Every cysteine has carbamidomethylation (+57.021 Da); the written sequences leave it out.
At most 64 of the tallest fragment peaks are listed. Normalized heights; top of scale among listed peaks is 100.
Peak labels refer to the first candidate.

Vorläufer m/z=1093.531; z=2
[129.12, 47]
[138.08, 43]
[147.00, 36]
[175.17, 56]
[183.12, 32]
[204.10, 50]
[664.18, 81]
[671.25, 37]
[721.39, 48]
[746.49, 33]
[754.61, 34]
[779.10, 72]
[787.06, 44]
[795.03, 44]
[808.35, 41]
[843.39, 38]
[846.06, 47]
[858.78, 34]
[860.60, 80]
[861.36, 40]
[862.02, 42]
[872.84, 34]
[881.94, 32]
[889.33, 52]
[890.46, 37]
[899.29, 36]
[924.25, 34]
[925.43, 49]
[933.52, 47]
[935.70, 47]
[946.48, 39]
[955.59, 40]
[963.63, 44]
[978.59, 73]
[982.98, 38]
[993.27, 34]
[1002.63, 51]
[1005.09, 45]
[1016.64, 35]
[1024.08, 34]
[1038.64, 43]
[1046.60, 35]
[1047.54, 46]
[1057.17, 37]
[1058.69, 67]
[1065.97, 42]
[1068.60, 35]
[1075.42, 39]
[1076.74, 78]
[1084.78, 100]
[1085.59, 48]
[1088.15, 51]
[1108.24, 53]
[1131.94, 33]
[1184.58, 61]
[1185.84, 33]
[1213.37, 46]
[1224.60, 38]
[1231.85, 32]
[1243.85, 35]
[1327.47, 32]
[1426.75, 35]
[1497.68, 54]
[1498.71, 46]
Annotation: 129.12 y1-H2O | 147.00 y1 | 721.39 y6 | 808.35 y7 | 889.33 b8 | 890.46 b8 isotope | 963.63 y17^2+ | 1002.63 b9 | 1084.78 precursor-H2O^2+ | 1184.58 y10 | 1426.75 y12 | 1497.68 y13 | 1498.71 y13 isotope
Sequence: LFDANKAELFTQSCADLDK - 0.90
Explained intensity: 22%; Bond coverage: 8 of 18; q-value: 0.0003; Protein: Spectrin beta chain, non-erythrocytic 1 (Sptbn1, Q62261); Residues: 1376-1394; Measured neutral mass: 2185.047 Da

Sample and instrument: The sample is from Mus musculus. The digest was prepared with trypsin. Acquisition: HCD on Orbitrap Fusion ETD. Fragment masses are of low resolution, good to about 0.5 m/z.